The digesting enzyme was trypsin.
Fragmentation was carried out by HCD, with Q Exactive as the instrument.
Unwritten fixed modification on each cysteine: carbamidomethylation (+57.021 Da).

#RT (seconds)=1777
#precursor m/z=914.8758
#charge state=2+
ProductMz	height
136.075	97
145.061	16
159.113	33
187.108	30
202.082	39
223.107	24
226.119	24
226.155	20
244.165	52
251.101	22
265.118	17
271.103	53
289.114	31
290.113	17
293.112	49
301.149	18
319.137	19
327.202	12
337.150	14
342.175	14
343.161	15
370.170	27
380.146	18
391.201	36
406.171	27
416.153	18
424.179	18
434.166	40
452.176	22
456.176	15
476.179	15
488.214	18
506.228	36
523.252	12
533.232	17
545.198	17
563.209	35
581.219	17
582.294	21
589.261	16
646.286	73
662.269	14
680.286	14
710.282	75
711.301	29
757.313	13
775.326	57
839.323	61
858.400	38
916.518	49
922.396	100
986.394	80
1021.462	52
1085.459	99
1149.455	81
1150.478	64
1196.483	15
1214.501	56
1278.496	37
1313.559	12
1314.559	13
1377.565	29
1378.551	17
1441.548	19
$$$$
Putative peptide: VSGGSYEYFEGM[+15.9949]DM[+15.9949]PK - confident
Modifications: oxidation on M12 and oxidation on M14 | Elemental formula: C79H113N17O29S2 | Matched intensity: 62% | Backbone bonds with an ion: 11 of 15 | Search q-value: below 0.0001
Peak assignments:
imm. Y	136.075
a2	159.113
b2	187.108
SGG internal	202.082
b3-18	226.119
y2-18	226.155
y2	244.165
SGGS internal	289.114
b4	301.149
y3-64	327.202
b5-18	370.170
SYE internal	380.146
y3	391.201
YEY internal	456.176
y4-18	488.214
y4	506.228
b6-18	533.232
y5-64	589.261
y6-64	646.286
b7-18	662.269
b7	680.286
y6	710.282
y7-64	775.326
y7	839.323
y8-64	922.396
y8	986.394
y9-64	1085.459
y9	1149.455
y10-64	1214.501
y10	1278.496
y11-64	1377.565
y11	1441.548